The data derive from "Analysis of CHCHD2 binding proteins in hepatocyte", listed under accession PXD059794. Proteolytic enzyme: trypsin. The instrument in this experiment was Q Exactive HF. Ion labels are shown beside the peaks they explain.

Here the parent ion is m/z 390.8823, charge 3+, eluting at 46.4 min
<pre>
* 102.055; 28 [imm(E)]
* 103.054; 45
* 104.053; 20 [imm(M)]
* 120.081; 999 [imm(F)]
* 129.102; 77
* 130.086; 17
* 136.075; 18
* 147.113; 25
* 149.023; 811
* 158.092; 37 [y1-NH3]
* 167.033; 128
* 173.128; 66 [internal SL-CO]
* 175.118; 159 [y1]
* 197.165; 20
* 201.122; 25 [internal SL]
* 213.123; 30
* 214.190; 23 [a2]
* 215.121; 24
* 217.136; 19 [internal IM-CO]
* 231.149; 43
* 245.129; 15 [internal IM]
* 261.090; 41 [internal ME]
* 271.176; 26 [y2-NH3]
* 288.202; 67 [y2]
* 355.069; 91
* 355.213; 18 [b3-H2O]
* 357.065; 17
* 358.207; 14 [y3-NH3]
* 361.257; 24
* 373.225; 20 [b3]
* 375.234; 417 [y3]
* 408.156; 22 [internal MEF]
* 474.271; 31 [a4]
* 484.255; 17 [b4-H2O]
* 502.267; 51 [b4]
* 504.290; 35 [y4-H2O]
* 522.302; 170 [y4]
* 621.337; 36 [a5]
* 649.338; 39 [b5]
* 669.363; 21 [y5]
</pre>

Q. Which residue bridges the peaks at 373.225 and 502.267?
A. Delta = 129.042; match: glutamate (E) (residue mass 129.043).

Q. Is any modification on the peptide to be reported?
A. No, nothing to report.

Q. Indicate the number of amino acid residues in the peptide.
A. Residues: 9.

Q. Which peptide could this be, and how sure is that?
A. KIMEFFSLR (firm, 99%)

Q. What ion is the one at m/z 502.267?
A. m/z: 502.267 | Ion: b4 | Description: the first 4 residues (KIME), charge 1+

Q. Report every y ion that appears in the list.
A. y1, y2, y3, y4 and y5.